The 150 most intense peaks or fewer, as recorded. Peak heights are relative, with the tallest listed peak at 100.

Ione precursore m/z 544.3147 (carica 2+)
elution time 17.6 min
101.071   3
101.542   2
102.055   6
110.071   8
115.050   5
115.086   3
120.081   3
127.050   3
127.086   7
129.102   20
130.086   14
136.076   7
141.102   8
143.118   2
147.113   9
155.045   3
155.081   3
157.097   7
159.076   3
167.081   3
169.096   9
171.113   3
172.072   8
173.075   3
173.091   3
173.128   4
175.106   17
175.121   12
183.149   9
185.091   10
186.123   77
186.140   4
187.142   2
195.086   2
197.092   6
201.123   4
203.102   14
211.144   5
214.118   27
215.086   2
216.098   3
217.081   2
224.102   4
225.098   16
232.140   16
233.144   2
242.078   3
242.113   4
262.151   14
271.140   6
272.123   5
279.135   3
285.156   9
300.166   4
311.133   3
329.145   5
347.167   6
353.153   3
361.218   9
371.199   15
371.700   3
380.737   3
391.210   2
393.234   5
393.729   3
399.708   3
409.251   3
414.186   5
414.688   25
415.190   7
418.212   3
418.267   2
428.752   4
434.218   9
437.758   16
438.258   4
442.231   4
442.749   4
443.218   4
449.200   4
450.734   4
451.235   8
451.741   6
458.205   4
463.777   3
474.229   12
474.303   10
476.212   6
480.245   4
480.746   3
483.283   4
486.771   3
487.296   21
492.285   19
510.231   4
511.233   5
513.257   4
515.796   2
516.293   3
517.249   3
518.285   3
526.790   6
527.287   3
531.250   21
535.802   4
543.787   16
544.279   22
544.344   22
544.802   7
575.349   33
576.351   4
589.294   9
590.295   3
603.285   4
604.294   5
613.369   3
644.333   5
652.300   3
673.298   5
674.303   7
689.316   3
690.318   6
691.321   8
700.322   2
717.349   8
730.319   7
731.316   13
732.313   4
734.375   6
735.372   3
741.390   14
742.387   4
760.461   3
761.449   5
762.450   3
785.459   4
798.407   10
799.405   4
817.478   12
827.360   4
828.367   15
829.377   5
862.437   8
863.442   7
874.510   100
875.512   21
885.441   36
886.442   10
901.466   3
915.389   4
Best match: NVGK[GG]TLVSR [0.99]
Calculated monoisotopic mass: 1086.6146 Da
Precursor mass error: +0.3 ppm
Share of listed intensity explained: 30%
Backbone bonds with an ion: 8 of 8
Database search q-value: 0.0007
Neutral mass: 1086.615 Da
Peak identities:
| m/z | ion |
|---|---|
| 874.510 | y7 |
| 186.123 | a2 |
| 575.349 | y5 |
| 214.118 | b2 |
| 875.512 | y7 isotope |
| 487.296 | y8++ |
| 437.758 | y7++ |
| 262.151 | y2 |
| 175.121 | y1 |
| 474.303 | y4 |
| 361.218 | y3 |
| 197.092 | b2-NH3 |
| 271.140 | b3 |
| 576.351 | y5 isotope |
| 535.802 | precursor-NH3++ |
| 428.752 | y7-H2O++ |
| 438.258 | y7++ isotope |
| 409.251 | y6++ |

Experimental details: The biological source of the sample is Arabidopsis thaliana. Arabidopsis seedlings carrying inducible VND7-VP16-GR, vector control, and seiv6 or seiv9 suppressor mutants were treated with dexamethasone or DMSO for 6 h. Ubiquitinated peptides were enriched and profiled to see how VND7 induction changes ubiquitination and how seiv mutations disturb it. Experimental condition: material: seedling; treatment: dexamethasone (DEX); dose: 10 uM; time: 6 h; medium: Murashige and Skoog medium; extract: ubiquitin remnant (K-ε-GG) peptide immunoprecipitation. The peptides come from proteins digested with trypsin. Instrument used: Q Exactive Plus. Fragmentation used: HCD.